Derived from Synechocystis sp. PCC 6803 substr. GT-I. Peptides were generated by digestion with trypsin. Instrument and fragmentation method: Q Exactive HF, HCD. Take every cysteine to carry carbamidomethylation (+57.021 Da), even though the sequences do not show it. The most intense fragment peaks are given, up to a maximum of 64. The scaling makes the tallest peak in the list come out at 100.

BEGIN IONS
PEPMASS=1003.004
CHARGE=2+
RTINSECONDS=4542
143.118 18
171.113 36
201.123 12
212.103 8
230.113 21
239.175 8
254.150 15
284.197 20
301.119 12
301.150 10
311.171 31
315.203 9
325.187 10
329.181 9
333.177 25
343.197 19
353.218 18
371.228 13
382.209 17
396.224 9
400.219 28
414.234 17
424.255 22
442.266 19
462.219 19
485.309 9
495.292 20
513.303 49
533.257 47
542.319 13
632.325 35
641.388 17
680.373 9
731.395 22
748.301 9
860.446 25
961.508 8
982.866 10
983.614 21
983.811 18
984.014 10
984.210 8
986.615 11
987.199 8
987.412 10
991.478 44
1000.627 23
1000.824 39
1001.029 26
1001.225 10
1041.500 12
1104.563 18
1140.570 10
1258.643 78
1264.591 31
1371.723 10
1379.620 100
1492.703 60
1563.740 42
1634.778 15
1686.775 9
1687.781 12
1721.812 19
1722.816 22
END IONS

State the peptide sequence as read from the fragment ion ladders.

The neutral mass is 2003.993 Da for the 2+ precursor at m/z 1003.004.

We read the y series from the C-terminus, starting from water plus a proton (19.018):
y 333.177: +314.159 = possibly K + W (order not shown)
y 462.219: +129.042 = E
y 533.257: +71.038 = A
y 632.325: +99.068 = V
y 731.395: +99.070 = V
y 991.478: +260.083 = possibly E + M (order not shown)
y 1104.563: +113.085 = L/I
y 1264.591: +160.028 = C(+57.02)
y 1379.620: +115.029 = D
y 1492.703: +113.083 = L/I
y 1563.740: +71.037 = A
y 1634.778: +71.038 = A
y 1721.812: +87.034 = S
Mass difference, last y ion to MH+: 283.19 = unidentified residues

b ladder from the N-terminus, baseline proton = 1.007:
b2 171.113: +170.106 = possibly A + V, or G + L/I (order not shown)
b3 284.197: +113.084 = L/I
b4 371.228: +87.031 = S
b5 442.266: +71.038 = A
b6 513.303: +71.037 = A

Combined: [170.106]LSAALDCL[260.083]VVAE[314.159]. These steps give only the mass of each gap. L = Leu or Ile.

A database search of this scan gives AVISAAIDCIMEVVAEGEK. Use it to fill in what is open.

The gap of 170.106 is AV, calculated 170.106.
The gap of 260.083 is ME, calculated 260.083.
The gap of 314.159 is GEK, calculated 314.159.
Its calculated mass is 2003.991 Da, and the precursor gives 2003.993.

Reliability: 0.99
Assignments: 143.118 [a2]; 171.113 [b2]; 201.123 [internal IS]; 212.103 [internal SAA-H2O]; 230.113 [internal SAA]; 284.197 [b3]; 333.177 [y3]; 343.197 [internal ISAA]; 353.218 [b4-H2O]; 371.228 [b4]; 424.255 [b5-H2O]; 442.266 [b5]; 462.219 [y4]; 485.309 [a6]; 495.292 [b6-H2O]; 513.303 [b6]; 533.257 [y5]; 632.325 [y6]; 731.395 [y7]; 991.478 [y9]; 1104.563 [y10]; 1264.591 [y11]; 1379.620 [y12]; 1492.703 [y13]; 1563.740 [y14]; 1634.778 [y15]; 1721.812 [y16]; 1722.816 [y16 M+1]